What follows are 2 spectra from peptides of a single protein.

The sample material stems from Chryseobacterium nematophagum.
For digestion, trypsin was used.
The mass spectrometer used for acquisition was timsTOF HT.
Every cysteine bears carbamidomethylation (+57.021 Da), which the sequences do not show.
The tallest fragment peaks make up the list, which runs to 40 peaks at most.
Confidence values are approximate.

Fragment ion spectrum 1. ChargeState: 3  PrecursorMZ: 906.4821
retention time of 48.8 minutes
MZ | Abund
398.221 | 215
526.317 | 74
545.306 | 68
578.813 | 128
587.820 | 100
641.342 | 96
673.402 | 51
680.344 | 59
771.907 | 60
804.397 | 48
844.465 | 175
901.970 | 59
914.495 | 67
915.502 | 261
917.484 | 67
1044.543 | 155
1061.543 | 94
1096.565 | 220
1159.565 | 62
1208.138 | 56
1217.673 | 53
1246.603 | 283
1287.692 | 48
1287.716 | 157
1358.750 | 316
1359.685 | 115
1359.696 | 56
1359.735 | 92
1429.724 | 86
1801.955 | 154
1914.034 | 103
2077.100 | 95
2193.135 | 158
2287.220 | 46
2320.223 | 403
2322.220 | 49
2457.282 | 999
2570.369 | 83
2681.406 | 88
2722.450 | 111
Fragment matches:
  398.221 b3
  526.317 b4
  545.306 y4
  578.813 b10-H2O^2
  587.820 b10^2
  641.342 b5
  673.402 y5
  680.344 y12^2
  804.397 b6
  844.465 y7
  901.970 b16^2
  915.502 y8
  917.484 b7
  1044.543 y9
  1061.543 b9
  1096.565 y20^2
  1159.565 y10
  1208.138 b22^2
  1246.603 y11
  1287.716 b11
  1358.750 b12
  1359.685 y12
  1914.034 y18
  2077.100 y19
  2320.223 y21
  2457.282 y22
  2570.369 y23
Peptide matches:
1) FLHKDYLGSILAISDEAGNKLEQR (confidence 99%)

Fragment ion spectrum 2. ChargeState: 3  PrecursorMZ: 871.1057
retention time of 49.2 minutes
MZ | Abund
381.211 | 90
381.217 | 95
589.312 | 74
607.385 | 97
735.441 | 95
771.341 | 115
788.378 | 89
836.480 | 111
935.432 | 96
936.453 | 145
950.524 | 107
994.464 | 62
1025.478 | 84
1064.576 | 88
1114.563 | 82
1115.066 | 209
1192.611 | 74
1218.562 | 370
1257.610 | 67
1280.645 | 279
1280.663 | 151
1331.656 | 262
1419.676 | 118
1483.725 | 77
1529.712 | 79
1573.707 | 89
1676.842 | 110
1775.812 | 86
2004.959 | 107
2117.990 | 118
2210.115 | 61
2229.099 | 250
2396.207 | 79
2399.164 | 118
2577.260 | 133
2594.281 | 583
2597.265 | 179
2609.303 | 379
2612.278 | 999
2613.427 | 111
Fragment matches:
  381.211 y3
  607.385 y5
  735.441 y6
  771.341 b7-NH3
  788.378 b7
  836.480 y7
  935.432 b8
  950.524 y8
  994.464 b18-NH3^2
  1064.576 y9
  1218.562 b11
  1280.645 y11
  1331.656 b12
  1529.712 b14-H2O
  1676.842 y15
  1775.812 b16
  2117.990 b19
  2396.207 y21
Peptide matches:
1) TNDESKIFPADISENNTQLLSFK (confidence 99%)

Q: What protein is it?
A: Teneurin-like YD-shell domain-containing protein (D1632_10710, A0A3M7LBY0).

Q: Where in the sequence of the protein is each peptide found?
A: TNDESKIFPADISENNTQLLSFK (271-293), FLHKDYLGSILAISDEAGNKLEQR (1095-1118).

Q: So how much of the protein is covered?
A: Together they cover 47 out of 1336 residues (4%).